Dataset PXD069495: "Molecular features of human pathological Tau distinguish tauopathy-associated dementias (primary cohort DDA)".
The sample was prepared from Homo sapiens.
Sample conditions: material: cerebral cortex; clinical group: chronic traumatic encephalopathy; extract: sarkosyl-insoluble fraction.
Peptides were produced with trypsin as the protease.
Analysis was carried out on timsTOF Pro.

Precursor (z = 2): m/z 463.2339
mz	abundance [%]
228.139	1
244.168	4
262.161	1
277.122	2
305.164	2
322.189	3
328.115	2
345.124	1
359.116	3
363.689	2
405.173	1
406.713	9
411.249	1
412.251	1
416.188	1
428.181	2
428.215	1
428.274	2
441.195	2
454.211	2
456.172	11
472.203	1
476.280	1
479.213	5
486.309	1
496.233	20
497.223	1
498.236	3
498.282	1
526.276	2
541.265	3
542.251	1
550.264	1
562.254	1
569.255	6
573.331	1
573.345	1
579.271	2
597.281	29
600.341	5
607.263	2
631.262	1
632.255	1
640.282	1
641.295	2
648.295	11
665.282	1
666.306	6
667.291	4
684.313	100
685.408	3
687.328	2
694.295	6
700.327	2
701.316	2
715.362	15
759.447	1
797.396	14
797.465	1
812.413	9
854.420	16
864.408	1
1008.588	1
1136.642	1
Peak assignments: {"305.164": "y2-NH3", "322.189": "y2", "496.233": "y3", "579.271": "y4-H2O", "597.281": "y4", "666.306": "y5-H2O", "667.291": "y5-NH3", "684.313": "y5", "797.396": "y6", "854.420": "y7"}
Proposed peptides:
* AGLSTC(pam)FR: almost certain, 99%
Chemical formula: C39H64N12O12S
Share of listed intensity explained: 56%
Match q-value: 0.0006
Protein match: Serine--tRNA ligase, cytoplasmic (SARS1, P49591)
Protein positions: 295-302
Precursor neutral mass: 924.453 Da
Residues whose order the peaks leave open: F7-R8